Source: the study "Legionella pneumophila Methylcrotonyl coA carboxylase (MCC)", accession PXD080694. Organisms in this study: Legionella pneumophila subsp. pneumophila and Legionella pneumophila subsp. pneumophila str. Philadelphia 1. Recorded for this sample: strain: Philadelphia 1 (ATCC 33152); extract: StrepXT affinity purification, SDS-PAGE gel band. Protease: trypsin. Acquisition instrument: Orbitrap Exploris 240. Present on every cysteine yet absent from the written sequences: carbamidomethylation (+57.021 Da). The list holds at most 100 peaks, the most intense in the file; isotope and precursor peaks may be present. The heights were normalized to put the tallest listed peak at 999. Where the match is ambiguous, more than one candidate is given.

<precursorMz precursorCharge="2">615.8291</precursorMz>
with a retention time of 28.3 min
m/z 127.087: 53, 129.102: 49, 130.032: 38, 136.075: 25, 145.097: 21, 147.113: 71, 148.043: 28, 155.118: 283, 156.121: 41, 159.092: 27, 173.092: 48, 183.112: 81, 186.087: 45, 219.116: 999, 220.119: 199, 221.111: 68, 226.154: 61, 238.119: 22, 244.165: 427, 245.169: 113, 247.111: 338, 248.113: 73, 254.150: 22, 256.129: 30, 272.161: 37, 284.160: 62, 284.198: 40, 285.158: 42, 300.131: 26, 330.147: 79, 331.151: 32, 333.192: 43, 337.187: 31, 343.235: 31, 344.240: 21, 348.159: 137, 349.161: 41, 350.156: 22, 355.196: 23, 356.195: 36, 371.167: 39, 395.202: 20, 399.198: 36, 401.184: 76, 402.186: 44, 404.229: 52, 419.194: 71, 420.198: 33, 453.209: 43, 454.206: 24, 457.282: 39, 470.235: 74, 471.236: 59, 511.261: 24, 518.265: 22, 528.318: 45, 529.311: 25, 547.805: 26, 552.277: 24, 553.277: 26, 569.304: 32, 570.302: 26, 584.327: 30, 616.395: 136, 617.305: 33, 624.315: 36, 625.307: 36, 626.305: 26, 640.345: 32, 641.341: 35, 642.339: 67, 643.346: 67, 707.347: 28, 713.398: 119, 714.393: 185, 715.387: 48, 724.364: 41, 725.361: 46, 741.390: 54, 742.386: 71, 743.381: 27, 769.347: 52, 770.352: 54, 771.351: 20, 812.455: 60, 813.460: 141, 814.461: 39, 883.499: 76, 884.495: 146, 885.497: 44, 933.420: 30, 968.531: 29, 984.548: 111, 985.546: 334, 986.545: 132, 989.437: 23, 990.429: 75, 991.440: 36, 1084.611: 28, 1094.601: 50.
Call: M(+15.99)VTAVANANVPK (prob. 0.99)
Modified residues: oxidation on M1 | Chemical formula: C52H91N15O17S | Calculated monoisotopic mass: 1229.6438 Da | Error: -0.1 ppm | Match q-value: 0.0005 | Source protein: Propionyl CoA carboxylase beta subunit (lpg1827, Q5ZUH1) | Protein positions: 397-408 | Observed mass: 1229.644 Da | Residues the ladder does not order: M1-V2, A6-N7
Annotation: 147.113 (y1), 244.165 (y2), 343.235 (y3), 457.282 (y4), 528.318 (y5), 713.398 (y7), 812.455 (y8), 883.499 (y9), 984.548 (y10), 247.111 (b2), 348.159 (b3), 419.194 (b4), 518.265 (b5), 129.102 (y1-H2O), 226.154 (y2-H2O), 183.112 (b2-CH4SO), 284.160 (b3-CH4SO), 330.147 (b3-H2O), 355.196 (b4-CH4SO), 401.184 (b4-H2O), 219.116 (a2), 145.097 (TA-CO internal), 173.092 (TA internal), 186.087 (AN internal), 254.150 (VTA-H2O internal), 272.161 (VTA internal), 285.158 (VAN internal), 300.131 (NAN internal), 356.195 (AVAN internal), 371.167 (ANAN internal), 399.198 (NANV internal), 220.119 (a2 isotope), 245.169 (y2 isotope), 248.113 (b2 isotope), 331.151 (b3-H2O isotope), 349.161 (b3 isotope), 402.186 (b4-H2O isotope), 420.198 (b4 isotope)